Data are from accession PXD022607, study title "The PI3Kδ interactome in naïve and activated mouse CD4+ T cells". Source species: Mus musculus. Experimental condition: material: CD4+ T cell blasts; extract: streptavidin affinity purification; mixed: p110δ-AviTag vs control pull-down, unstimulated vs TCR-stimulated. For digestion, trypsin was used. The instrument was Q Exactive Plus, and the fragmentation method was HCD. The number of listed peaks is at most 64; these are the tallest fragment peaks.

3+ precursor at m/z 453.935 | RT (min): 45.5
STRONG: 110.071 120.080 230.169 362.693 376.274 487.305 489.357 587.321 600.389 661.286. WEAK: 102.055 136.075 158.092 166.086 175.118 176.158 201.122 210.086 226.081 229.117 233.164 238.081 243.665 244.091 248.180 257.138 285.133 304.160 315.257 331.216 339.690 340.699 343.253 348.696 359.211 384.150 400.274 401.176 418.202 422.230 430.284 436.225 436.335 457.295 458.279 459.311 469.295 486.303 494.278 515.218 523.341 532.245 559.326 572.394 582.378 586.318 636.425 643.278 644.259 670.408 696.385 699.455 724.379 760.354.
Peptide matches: {"[TMT6plex]-EVEHFLK[TMT6plex]": "very high"}
Chemical formula: C58[13C]8H104N12[15N]2O16
Calculated mass: 1358.7964 Da
Share of listed intensity explained: 59%
Bond coverage: 6 of 6
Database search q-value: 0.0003
Residues the ladder does not order: none
Peak annotations: y1 = 376.274 | y2 = 489.357 | y3 = 636.425 | b1 = 359.211 | b2 = 458.279 | b3 = 587.321 | b4 = 724.379 | b4++ = 362.693 | b5++ = 436.225 | a1 = 331.216 | a2 = 430.284 | a3 = 559.326 | a4 = 696.385 | internal VE-CO = 201.122 | internal VE = 229.117 | internal HF-CO = 257.138 | internal HF = 285.133 | imm. E = 102.055 | imm. H = 110.071 | imm. F = 120.080 | whole tag = 230.169